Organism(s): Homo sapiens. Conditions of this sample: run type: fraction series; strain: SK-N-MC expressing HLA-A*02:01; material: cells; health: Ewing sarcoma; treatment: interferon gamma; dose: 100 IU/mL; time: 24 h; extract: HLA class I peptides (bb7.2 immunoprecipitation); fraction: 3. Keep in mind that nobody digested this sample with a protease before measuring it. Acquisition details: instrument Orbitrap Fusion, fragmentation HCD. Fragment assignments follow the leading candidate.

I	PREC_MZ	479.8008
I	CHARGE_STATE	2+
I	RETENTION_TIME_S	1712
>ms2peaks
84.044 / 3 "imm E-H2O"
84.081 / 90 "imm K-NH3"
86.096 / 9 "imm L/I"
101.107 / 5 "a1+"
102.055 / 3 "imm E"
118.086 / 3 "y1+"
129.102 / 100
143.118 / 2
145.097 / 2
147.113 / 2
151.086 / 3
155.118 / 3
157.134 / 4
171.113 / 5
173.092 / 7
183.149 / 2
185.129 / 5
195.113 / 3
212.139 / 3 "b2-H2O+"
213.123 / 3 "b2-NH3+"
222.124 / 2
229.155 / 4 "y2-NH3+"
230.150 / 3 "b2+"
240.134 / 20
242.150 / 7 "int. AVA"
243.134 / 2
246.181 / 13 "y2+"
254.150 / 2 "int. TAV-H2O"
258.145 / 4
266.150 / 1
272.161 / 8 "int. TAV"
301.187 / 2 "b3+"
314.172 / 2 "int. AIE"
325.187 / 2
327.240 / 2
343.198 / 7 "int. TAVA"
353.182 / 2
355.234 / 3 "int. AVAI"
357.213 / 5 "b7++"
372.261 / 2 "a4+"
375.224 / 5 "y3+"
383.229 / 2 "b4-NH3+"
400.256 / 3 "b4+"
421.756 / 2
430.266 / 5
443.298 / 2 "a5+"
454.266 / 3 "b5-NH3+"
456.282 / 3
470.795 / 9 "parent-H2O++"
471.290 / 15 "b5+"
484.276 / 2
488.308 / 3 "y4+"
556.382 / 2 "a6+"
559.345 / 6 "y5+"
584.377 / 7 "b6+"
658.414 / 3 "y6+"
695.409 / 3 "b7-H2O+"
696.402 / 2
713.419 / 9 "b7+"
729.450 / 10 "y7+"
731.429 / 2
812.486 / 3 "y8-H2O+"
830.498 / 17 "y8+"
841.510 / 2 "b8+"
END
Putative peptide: KTAVAIEKV
Certainty: high, 99%
Modifications: none | Elemental formula: C43H79N11O13 | Calculated mass: 957.5859 Da | Mass error: +1.2 ppm | Cleavages seen: 8 of 8 | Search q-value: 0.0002 | Precursor neutral mass: 957.587 Da | Order not fixed by the main ion series: none